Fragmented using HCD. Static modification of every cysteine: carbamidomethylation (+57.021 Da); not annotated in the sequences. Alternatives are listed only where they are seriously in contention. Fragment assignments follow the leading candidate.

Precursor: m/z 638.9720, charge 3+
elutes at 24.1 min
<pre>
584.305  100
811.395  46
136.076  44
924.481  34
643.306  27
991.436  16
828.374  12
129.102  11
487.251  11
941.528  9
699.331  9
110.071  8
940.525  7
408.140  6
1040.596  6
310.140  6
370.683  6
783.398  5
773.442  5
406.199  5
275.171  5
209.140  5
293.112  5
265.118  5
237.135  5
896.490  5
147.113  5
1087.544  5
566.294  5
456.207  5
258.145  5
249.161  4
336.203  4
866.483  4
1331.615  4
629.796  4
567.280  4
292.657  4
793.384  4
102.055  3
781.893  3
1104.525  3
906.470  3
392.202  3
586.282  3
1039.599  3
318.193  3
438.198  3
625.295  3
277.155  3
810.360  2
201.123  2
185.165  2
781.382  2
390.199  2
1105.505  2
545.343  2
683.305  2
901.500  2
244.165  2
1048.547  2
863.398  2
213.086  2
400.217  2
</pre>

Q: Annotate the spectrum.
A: 584.305 = y5, 811.395 = b9, 136.076 = imm. Y, 924.481 = b10, 643.306 = b7, 991.436 = y8, 828.374 = y7, 129.102 = y1-H2O, 487.251 = y4, 699.331 = y6, 408.140 = YED internal, 310.140 = DPP internal, 370.683 = b8²⁺, 783.398 = a9, 406.199 = b9²⁺, 275.171 = y2, 293.112 = YE internal, 265.118 = YE-CO internal, 896.490 = a10, 147.113 = y1, 1087.544 = b11, 566.294 = y5-H2O, 258.145 = b2, 249.161 = LY-CO internal, 1331.615 = b13, 567.280 = y5-NH3, 292.657 = y5²⁺, 793.384 = b9-H2O, 102.055 = imm. E, 1104.525 = y9, 906.470 = b10-H2O, 586.282 = b6, 438.198 = PPDQ internal, 625.295 = b7-H2O, 277.155 = LY internal, 810.360 = y7-H2O, 390.199 = y3, 213.086 = DP internal, 400.217 = b4

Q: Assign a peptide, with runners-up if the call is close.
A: KEAAGEGPALYEDPPDQK (high)